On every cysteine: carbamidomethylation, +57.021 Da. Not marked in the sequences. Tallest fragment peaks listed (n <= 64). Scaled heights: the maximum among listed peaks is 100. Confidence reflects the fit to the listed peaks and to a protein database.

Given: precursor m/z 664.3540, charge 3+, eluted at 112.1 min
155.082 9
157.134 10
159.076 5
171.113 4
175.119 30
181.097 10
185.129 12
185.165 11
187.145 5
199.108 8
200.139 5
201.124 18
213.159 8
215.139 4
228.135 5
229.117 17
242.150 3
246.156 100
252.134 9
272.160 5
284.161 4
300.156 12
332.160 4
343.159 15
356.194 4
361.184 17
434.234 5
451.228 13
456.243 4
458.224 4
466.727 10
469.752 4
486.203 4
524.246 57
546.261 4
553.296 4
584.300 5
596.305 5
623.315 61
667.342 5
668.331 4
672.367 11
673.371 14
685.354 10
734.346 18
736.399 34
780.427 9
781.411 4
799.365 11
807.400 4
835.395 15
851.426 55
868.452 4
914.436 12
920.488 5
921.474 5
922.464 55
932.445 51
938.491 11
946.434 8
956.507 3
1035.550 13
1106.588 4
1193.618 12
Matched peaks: 246.156 y2, 623.315 y5, 524.246 y4, 851.426 y7, 922.464 y8, 736.399 y6, 175.119 y1, 201.124 a2, 361.184 y3, 229.117 b2, 343.159 b3, 1035.550 y9, 1193.618 y11, 300.156 IAD internal, 185.129 AI internal, 185.165 LV-28 internal, 938.491 b9-18, 181.097 y3^2+, 685.354 b6, 157.134 AI-28 internal, 780.427 b7-18, 213.159 LV internal, 667.342 b6-18, 187.145 TI-28 internal, 272.160 ISA internal, 228.135 NL internal, 159.076 SA internal, 200.139 NL-28 internal, 584.300 b5, 356.194 NLQ internal, 781.411 b7-17, 868.452 b8-17, 456.243 b4, 215.139 TI internal, 1106.588 y10, 668.331 b6-17, 242.150 LQ internal, 956.507 b9
Suggested sequence: VENLQTISAIADLVYDAR
Assignment confidence: secure
PTMs: none; Molecular formula: C87H143N23O30; Precursor error: +1.5 ppm; Intensity explained: 73%; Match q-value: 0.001; Protein match: Carrier domain-containing protein (MXAN_4291, Q1D4F7); Taxon: Myxococcus xanthus; Order taken from the database: V1-E2

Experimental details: The specimen is from Myxococcus xanthus DK 1622. Experimental condition: strain: DK1622 derivative. Proteolytic enzyme: trypsin. The experiment used Q Exactive as its mass spectrometer.